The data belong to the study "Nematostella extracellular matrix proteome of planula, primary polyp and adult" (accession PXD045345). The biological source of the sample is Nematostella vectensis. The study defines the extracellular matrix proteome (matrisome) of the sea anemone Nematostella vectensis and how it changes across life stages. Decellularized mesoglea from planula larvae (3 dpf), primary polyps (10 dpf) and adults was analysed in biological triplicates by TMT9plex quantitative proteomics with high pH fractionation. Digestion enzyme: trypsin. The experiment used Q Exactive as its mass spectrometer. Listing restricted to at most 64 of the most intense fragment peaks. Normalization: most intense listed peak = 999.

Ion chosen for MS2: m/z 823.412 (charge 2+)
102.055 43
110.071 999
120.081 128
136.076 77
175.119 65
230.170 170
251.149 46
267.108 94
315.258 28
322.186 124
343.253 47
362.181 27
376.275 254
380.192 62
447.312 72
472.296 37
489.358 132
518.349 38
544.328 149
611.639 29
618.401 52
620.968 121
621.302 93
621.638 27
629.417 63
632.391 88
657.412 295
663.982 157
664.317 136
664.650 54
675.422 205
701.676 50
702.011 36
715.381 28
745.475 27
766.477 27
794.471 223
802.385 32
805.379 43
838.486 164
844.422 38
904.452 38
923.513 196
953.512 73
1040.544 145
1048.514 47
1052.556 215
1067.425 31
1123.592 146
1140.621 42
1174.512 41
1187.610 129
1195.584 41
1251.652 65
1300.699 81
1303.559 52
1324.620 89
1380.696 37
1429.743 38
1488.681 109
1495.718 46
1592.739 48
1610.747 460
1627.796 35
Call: [TMT6plex]-IENEEGFFEFR, probability 90%
Formula: C73[13C]4H109N16[15N]O23
Explained intensity: 15%
Cleavages seen: 8 of 10
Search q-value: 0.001
Protein: PKD/Chitinase domain-containing protein (NEMVEDRAFT_v1g99701, A7S0H0)
Residues: 563-573
Interpreted peaks: whole tag = 230.170, imm. F = 120.081, y2 = 322.186, b9 = 1324.620, y1 = 175.119, y10 = 1303.559, b1 = 343.253, b7 = 1048.514, imm. E = 102.055, y9 = 1174.512, b8 = 1195.584, b5 = 844.422, b2 = 472.296, y6 = 802.385, a1 = 315.258, b4 = 715.381